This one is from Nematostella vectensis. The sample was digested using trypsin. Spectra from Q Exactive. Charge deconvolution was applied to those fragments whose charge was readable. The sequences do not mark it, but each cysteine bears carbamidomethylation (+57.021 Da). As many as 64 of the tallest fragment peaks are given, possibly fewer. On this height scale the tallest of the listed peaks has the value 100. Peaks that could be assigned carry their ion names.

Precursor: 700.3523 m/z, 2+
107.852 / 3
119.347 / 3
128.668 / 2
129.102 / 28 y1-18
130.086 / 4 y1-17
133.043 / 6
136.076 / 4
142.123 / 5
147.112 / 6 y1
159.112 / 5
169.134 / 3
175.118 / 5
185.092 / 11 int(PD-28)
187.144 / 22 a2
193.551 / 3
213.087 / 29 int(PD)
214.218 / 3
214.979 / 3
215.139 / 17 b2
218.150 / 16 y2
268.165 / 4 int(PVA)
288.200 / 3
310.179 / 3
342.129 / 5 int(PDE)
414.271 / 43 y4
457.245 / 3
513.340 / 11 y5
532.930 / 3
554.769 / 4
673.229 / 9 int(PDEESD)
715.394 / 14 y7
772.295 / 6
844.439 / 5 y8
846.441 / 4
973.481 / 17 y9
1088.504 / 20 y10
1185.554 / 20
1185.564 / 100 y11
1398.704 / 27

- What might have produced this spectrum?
  ITPDEESDVPVAK
How sure: high
Not ruled out: -

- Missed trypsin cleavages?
  Missed sites: 0.

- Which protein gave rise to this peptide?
  Caprin-1 dimerization domain-containing protein (NEMVEDRAFT_v1g245801, A7SK30), residues 175 to 187.